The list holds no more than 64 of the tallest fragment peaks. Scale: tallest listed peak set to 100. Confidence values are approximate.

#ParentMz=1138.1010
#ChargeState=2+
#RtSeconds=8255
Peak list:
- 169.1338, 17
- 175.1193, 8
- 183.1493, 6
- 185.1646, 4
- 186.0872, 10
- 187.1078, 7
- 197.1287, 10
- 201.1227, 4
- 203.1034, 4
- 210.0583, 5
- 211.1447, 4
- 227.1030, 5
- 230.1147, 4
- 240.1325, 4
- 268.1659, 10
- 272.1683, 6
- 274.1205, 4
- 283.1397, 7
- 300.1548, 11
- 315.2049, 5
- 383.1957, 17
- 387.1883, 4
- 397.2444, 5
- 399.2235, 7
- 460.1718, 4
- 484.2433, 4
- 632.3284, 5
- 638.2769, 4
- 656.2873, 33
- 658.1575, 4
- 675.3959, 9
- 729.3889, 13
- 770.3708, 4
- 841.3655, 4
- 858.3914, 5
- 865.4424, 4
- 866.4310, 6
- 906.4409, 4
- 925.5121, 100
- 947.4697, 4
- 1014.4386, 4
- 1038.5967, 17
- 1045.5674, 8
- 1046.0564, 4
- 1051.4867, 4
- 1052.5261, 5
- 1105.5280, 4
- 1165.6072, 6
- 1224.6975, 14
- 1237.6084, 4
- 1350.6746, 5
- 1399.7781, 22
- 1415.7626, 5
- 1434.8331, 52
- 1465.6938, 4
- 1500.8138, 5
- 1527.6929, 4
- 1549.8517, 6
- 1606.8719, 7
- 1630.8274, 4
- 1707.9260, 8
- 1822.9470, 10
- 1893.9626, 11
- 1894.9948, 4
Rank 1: GQPVADTGDPIK[Carboxymethyl]IPVGPETLGR 0.75; or none of these 0.25
Ions assigned: 175.12 y1 +R; 729.39 y7; 925.51 y9 +PV; 1038.60 y10 +I; 1224.70 y11 +K[Carboxymethyl]; 1434.83 y13 +PI; 1549.85 y14 +D; 1606.87 y15 +G; 1707.93 y16 +T; 1822.95 y17 +D; 1893.96 y18 +A; 1045.57 y20(2+) +PV; 186.09 b2 +GQ; 283.14 b3 +P; 841.37 b9; 1051.49 b11 +PI; 1237.61 b12 +K[Carboxymethyl]; 1350.67 b13 +I; 169.13 internal PV-CO; 183.15 internal PI-CO; 197.13 internal PV; 211.14 internal PI; 227.10 internal PE; 268.17 internal PVA; 387.19 internal VADT; 397.24 internal PIK[Carboxymethyl]; 484.24 internal PVADT

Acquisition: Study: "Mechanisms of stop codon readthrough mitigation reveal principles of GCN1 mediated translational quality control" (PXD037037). Species in the dataset: Caenorhabditis elegans and Homo sapiens. Peptides were generated by digestion with trypsin. Instrument = Q Exactive HF; fragmentation = HCD.